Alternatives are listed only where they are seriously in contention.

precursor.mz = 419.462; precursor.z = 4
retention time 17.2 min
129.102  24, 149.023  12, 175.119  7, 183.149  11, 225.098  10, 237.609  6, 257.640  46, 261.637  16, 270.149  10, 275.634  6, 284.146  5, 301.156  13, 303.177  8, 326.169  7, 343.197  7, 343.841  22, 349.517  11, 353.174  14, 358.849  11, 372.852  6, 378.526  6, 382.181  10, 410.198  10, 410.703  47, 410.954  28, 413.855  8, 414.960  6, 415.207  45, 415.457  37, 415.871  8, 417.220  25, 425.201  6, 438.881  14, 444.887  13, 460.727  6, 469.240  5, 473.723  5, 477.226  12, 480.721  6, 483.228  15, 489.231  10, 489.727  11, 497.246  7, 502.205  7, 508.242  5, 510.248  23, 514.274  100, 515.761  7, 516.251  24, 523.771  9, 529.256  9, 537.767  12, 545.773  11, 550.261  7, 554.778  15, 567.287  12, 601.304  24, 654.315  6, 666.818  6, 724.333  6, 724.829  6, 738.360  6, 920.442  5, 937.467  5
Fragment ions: y1 (175.119) | internal SH (225.098) | y4^2 (257.640) | b7^3 (270.149) | b5-17^2 (275.634) | b5^2 (284.146) | y5^2 (301.156) | y2 (303.177) | b3-17 (326.169) | b3 (343.197) | b9^3 (358.849) | prec-18^4 (414.960) | prec-17^4 (415.207) | prec-17^4 iso1 (415.457) | y10^3 (415.871) | y3 (417.220) | y7-18^2 (425.201) | y11^3 (444.887) | b8-17^2 (460.727) | b8^2 (469.240) | y12^3 (483.228) | y8-18^2 (489.231) | y8-17^2 (489.727) | y4-17 (497.246) | y4 (514.274) | y13^3 (516.251) | b9-17^2 (529.256) | b9^2 (537.767) | y9-18^2 (545.773) | b5-17 (550.261) | y9^2 (554.778) | b5 (567.287) | y5 (601.304) | y11^2 (666.818) | y12^2 (724.333) | y12^2 iso1 (724.829) | y6 (738.360) | b8-17 (920.442) | b8 (937.467)
ID: KVDSHLQEHSPNQR
Match probability: 99%
Elemental formula: C69H111N25O24; Calculated monoisotopic mass: 1673.8234 Da; Cleavages seen: 12 of 13; Protein match: Zinc finger protein 614 (ZNF614, Q8N883); Location: 83-96; Precursor neutral mass: 1673.819 Da; Termini: one end was not made by the enzyme

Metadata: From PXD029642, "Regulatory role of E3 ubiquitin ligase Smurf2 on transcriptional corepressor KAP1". This one is from Homo sapiens. Conditions of this sample: strain: HEK293T; material: cells; genotype: FLAG-KAP1 overexpression. The digesting enzyme was trypsin. Fragmentation was carried out by HCD, with Q Exactive as the instrument.